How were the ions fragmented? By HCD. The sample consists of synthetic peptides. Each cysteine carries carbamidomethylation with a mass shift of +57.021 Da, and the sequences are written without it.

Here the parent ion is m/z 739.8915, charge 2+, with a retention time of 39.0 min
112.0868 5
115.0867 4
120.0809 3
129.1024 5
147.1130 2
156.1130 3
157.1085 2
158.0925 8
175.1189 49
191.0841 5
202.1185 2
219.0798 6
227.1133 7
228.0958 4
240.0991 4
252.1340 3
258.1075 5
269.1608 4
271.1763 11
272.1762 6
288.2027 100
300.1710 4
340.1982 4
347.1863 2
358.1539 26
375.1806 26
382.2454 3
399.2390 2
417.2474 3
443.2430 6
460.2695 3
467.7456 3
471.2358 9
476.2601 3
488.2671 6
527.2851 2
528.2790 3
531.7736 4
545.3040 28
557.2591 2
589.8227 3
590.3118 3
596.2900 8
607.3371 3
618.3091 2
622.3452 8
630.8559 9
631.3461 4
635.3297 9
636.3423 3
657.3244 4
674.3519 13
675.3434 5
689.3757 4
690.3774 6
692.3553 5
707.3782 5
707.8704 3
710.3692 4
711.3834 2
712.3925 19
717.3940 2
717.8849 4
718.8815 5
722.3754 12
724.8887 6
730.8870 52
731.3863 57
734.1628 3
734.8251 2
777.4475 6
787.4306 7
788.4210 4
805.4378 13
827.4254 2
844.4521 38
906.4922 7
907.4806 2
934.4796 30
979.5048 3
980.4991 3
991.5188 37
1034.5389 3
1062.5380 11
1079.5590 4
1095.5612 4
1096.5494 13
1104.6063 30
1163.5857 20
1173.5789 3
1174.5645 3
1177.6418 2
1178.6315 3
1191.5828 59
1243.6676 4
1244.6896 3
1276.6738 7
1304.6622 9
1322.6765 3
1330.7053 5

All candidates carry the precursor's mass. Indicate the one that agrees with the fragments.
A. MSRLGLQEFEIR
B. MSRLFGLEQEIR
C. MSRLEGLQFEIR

B = MSRLFGLEQEIR. How many b and y ions match? 15 for A, 23 for B and 14 for C.

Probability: 99%
Matched peaks: 112.0868 = imm(R-NH3), 120.0809 = imm(F), 157.1085 = y1-H2O, 158.0925 = y1-NH3, 175.1189 = y1, 191.0841 = a2, 219.0798 = b2, 240.0991 = internal EQ-H2O, 258.1075 = internal EQ, 271.1763 = y2-NH3, 288.2027 = y2, 347.1863 = a3, 358.1539 = b3-NH3, 375.1806 = b3, 399.2390 = y3-H2O, 417.2474 = y3, 460.2695 = a4, 467.7456 = b8^2+, 471.2358 = b4-NH3, 488.2671 = b4, 528.2790 = y4-NH3, 531.7736 = b9^2+, 545.3040 = y4, 596.2900 = b10^2+, 607.3371 = a5, 618.3091 = b5-NH3, 622.3452 = y10-NH3^2+, 630.8559 = y10^2+, 635.3297 = b5, 657.3244 = y5-NH3, 674.3519 = y5, 692.3553 = b6, 730.8870 = precursor-H2O^2+, 731.3863 = precursor-NH3^2+, 777.4475 = a7, 787.4306 = y6, 805.4378 = b7, 827.4254 = y7-NH3, 844.4521 = y7, 906.4922 = a8, 934.4796 = b8, 991.5188 = y8, 1034.5389 = a9, 1062.5380 = b9, 1104.6063 = y9, 1163.5857 = a10, 1173.5789 = b10-H2O, 1174.5645 = b10-NH3, 1191.5828 = b10, 1243.6676 = y10-NH3, 1276.6738 = a11, 1304.6622 = b11, 1330.7053 = y11-NH3